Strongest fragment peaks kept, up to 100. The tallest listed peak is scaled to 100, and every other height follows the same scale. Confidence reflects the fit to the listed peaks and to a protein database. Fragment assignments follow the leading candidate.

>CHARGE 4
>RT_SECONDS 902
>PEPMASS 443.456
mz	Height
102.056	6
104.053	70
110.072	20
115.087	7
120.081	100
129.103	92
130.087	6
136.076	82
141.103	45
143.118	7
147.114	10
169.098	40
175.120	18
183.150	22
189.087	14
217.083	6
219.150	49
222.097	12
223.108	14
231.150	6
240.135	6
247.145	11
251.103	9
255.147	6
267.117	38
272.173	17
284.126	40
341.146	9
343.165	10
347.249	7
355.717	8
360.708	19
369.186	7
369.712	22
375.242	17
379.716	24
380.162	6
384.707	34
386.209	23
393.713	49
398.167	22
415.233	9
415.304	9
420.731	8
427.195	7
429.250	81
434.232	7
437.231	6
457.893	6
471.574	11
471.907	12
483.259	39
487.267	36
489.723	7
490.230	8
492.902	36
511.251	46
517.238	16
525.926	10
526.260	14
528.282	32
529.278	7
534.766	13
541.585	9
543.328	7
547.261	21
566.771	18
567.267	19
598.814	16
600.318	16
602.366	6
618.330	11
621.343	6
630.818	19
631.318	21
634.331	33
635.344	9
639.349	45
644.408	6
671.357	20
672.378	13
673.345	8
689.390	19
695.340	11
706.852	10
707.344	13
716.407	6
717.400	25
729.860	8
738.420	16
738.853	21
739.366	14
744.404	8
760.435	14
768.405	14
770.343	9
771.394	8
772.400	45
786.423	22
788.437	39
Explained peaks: y1 +R at 175.120; y2 +P at 272.173; y3 +N at 386.209; y4 +T at 487.267; y5 +F at 634.331; y6 +H at 771.394; y8^2 +M[Oxidation]D at 517.238; y9^2 +V at 566.771; y10^2 +K at 630.818; y11^2 +E at 695.340; y12^2 +S at 738.853; y12^3 at 492.902; y13^3 +Y at 547.261; y2-17 at 255.147; y3-17 at 369.186; y9-64^2 at 534.766; y10-64^2 at 598.814; y12-64^2 at 706.852; y12-18^2 at 729.860; a2 at 267.117; E immonium at 102.056; M immonium at 104.053; H immonium at 110.072; F immonium at 120.081; Y immonium at 136.076; y9^2+i at 567.267; y10^2+i at 631.318
Best match: MYSEKVM[Oxidation]DHFTNPR, probability 0.99
Monoisotopic mass: 1769.7865 Da | Share of listed intensity explained: 34% | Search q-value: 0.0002 | From protein: Nitrogen fixation protein NifU (SAMN02745219_02286, A0A1M6IDA3) | Protein positions: 1-14 | Order not shown by the fragments: M7-D8

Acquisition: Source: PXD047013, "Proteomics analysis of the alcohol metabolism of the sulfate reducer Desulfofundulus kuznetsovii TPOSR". Sample species: Desulfofundulus sp. TPOSR. Sample details: strain: TPOSR (DSM 110707); genome: GCF_011393055.1; material: cells; treatment: lactate (20 mM) as electron donor; time: mid-exponential phase. Digestion: trypsin. Peptides were fragmented with HCD and the spectra were recorded on Orbitrap Exploris 480.